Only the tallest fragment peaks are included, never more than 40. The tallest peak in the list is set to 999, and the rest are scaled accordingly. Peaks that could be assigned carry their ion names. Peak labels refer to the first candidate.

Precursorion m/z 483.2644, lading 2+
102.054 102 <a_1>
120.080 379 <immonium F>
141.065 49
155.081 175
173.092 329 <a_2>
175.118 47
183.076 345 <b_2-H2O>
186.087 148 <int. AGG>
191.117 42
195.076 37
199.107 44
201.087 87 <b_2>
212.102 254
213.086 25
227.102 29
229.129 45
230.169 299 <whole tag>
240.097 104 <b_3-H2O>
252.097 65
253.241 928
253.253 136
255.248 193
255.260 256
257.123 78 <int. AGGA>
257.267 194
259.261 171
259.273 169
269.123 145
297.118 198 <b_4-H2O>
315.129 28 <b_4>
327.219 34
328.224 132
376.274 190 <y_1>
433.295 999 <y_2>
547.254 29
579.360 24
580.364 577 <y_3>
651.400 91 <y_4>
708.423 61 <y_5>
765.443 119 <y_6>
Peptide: EAGGAFGK[TMT6plex]
Match confidence: 99%
Not ruled out: n/a
Formula: C40[13C]4H69N10[15N]O13
Precursor mass error: -4.0 ppm
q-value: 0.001

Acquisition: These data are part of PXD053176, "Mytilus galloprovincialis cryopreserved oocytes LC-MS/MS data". The sample is from Mytilus galloprovincialis. Conditions of this sample: material: oocytes; multiplexed conditions: seawater control, DMSO 1.5 M, ethylene glycol 1.5 M, each cryoprotectant with flash freezing or monitored slow freezing; fraction: 1. The proteins had been digested by trypsin. Recorded on LTQ Orbitrap Elite.